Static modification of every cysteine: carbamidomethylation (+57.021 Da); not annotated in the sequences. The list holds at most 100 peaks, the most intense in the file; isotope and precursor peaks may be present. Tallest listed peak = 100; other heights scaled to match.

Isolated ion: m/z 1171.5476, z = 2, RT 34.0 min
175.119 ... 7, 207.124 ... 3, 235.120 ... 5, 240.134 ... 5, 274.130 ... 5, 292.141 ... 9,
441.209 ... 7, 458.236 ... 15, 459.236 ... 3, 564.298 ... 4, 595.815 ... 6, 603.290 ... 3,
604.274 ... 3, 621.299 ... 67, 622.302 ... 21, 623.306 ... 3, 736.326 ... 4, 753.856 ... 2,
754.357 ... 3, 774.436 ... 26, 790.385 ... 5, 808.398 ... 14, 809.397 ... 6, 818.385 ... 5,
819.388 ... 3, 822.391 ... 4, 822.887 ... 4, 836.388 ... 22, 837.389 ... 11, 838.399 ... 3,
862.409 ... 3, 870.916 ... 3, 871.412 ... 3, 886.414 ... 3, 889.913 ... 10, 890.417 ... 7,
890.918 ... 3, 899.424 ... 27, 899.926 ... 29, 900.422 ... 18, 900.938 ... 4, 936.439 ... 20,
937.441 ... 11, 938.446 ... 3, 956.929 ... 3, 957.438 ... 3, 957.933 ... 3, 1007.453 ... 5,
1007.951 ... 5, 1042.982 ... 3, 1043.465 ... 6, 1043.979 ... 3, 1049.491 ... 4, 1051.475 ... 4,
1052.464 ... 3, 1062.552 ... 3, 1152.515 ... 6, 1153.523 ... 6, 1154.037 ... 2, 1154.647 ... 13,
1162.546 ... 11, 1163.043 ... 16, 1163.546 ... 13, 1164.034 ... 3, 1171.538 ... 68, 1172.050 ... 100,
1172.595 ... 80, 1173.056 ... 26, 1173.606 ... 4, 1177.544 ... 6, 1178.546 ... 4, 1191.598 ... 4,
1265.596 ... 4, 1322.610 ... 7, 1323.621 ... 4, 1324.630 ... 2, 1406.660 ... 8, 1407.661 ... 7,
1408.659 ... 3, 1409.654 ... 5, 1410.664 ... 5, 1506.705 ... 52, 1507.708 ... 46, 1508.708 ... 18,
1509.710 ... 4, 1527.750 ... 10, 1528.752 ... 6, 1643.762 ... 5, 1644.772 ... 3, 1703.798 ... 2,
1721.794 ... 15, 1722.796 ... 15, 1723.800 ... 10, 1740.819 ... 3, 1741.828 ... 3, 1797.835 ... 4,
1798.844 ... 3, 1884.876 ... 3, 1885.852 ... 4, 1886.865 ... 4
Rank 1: ASVATDGPHPSGLTDSLDYPGER, probability 0.99
Modified residues: none; Monoisotopic mass: 2341.0822 Da; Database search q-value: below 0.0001; Source protein: GDNF-inducible zinc finger protein 1 (GZF1, Q9H116); Position in protein: 165-187; Protein's organism: Homo sapiens; Stretches of unproven order: A1-V3, S16-L17, P20-E22
Annotated peaks:
175.119	y1
207.124	internal PH-28
235.120	internal PH
240.134	b3-18
292.141	internal GPH
441.209	y4-17
458.236	y4
459.236	y4 iso1
603.290	y5-18
604.274	y5-17
621.299	y5
622.302	y5 iso1
623.306	y5 iso2
736.326	y6
753.856	y14^2+
754.357	y14^2+ iso1
808.398	a9
809.397	a9 iso1
818.385	b9-18
819.388	b9-18 iso1
822.391	y15^2+
822.887	y15^2+ iso1
836.388	b9
837.389	b9 iso1
838.399	b9 iso2
862.409	y16-17^2+
870.916	y16^2+
871.412	y16^2+ iso1
899.424	y17^2+
899.926	y17^2+ iso1
900.422	y17^2+ iso2
936.439	y8
937.441	y8 iso1
938.446	y8 iso2
956.929	y18^2+
957.438	y18^2+ iso1
957.933	y18^2+ iso2
1007.453	y19^2+
1007.951	y19^2+ iso1
1042.982	y20^2+
1051.475	y9
1152.515	y10
1153.523	y10 iso1
1162.546	prec-18^2+
1163.043	prec-18^2+ iso1
1163.546	prec-18^2+ iso2
1265.596	y11
1322.610	y12
1323.621	y12 iso1
1324.630	y12 iso2
1406.660	b15
1407.661	b15 iso1
1408.659	b15 iso2
1409.654	y13
1410.664	y13 iso1
1506.705	y14
1507.708	y14 iso1
1508.708	y14 iso2
1509.710	y14 iso3
1643.762	y15
1644.772	y15 iso1
1703.798	b18-18
1721.794	b18
1722.796	b18 iso1
1723.800	b18 iso2
1740.819	y16
1741.828	y16 iso1
1797.835	y17
1798.844	y17 iso1
1884.876	b19

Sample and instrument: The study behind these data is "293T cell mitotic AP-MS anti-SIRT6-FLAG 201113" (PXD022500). The sample was taken from Homo sapiens. Experimental condition: strain: HEK293T; material: cells; treatment: paclitaxel (mitotic arrest); time: mitosis; medium: DMEM with 10% fetal bovine serum; extract: anti-FLAG immunoprecipitation, in-gel digest. The sample was digested using trypsin. How were the spectra acquired? On Q Exactive HF, using HCD.